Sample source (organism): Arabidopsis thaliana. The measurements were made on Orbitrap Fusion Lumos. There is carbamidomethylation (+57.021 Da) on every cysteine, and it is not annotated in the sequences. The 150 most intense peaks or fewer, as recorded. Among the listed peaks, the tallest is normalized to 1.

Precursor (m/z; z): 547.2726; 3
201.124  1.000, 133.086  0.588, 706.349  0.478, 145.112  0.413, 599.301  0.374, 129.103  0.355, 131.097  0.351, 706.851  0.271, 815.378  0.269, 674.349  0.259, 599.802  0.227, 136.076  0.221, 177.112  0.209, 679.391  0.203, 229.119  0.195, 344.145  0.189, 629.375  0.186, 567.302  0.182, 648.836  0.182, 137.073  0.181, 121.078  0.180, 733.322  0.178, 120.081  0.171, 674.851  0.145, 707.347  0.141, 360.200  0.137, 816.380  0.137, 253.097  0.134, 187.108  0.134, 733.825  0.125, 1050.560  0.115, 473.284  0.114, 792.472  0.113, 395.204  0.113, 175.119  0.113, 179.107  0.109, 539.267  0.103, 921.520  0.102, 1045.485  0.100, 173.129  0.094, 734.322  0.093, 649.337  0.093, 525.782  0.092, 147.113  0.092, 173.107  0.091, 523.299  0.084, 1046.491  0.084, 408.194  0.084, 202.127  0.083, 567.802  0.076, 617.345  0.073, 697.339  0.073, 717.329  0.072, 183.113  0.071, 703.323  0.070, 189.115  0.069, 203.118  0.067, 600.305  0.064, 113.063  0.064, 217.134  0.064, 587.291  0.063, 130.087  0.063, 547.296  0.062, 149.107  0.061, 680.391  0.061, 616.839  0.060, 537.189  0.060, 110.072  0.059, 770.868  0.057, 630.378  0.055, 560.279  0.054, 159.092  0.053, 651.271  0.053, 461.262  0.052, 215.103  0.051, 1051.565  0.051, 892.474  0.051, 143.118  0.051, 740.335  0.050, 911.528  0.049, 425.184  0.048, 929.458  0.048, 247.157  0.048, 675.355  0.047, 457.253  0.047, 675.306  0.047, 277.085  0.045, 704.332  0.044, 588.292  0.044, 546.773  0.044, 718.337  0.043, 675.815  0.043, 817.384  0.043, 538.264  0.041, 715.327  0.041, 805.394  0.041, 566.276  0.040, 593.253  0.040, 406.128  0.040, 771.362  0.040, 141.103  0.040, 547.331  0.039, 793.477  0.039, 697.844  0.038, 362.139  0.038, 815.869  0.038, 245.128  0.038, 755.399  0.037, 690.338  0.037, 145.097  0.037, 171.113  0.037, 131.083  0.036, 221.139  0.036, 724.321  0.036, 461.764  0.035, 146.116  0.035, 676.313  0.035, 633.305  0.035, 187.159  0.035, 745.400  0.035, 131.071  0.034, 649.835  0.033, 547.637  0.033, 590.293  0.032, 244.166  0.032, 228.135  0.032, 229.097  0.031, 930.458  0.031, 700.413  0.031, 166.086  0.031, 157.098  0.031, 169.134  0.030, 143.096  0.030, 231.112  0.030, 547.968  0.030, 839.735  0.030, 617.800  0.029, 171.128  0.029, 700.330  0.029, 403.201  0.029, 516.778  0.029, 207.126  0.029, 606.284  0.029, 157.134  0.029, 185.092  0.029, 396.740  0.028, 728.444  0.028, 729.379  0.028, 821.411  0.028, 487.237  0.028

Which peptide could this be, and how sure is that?
DLDVM[Oxidation]EELGVKGYR
Confidence in the match: 99%
Other candidates: none

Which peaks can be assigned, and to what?
136.076 imm(Y), 175.119 y1, 201.124 a2, 202.127 a2 M+1, 229.119 b2, 344.145 b3, 362.139 DVM[Oxidation] internal, 395.204 y3, 396.740 y7(2+), 406.128 M[Oxidation]EE internal, 461.262 y8(2+), 461.764 y8(2+) M+1, 516.778 y9-18(2+), 523.299 y4, 525.782 y9(2+), 567.302 y10-64(2+), 567.802 y10-64(2+) M+1, 590.293 y10-18(2+), 599.301 y10(2+), 599.802 y10(2+) M+1, 600.305 y10(2+) M+2, 616.839 y11-64(2+), 617.345 y11-64(2+) M+1, 648.836 y11(2+), 649.337 y11(2+) M+1, 649.835 y11(2+) M+2, 674.349 y12-64(2+), 674.851 y12-64(2+) M+1, 675.355 y12-64(2+) M+2, 679.391 y6, 680.391 y6 M+1, 697.339 y12-18(2+), 697.844 y12-18(2+) M+1, 706.349 y12(2+), 706.851 y12(2+) M+1, 707.347 y12(2+) M+2, 792.472 y7, 793.477 y7 M+1, 921.520 y8, 1050.560 y9, 1051.565 y9 M+1